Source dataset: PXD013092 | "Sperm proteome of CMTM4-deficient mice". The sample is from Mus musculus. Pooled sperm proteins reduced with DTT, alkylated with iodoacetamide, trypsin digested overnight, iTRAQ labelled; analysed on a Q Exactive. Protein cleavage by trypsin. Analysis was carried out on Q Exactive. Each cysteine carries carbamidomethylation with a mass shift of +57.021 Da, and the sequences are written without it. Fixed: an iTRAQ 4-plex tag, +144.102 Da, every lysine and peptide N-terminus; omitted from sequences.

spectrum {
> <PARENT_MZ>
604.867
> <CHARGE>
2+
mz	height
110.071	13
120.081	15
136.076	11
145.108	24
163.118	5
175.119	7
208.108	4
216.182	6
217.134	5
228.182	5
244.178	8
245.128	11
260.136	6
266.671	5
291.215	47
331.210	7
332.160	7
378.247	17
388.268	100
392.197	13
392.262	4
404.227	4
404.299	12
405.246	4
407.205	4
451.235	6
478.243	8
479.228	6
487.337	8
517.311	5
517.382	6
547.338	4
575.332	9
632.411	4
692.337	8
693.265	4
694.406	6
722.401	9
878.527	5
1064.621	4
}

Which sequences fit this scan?
VSPFFVPK
Certainty: secure, 98%

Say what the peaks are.
imm F 120.081
whole tag 145.108
a1 216.182
int PF-CO 217.134
b1 244.178
int PF 245.128
y1 291.215
b2 331.210
int SPF 332.160
y2 388.268
int PFF 392.197
int SPFF 479.228
y3 487.337
a4 547.338
b4 575.332
a5 694.406
b5 722.401
y6 878.527

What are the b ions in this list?
b1, b2, b4 and b5.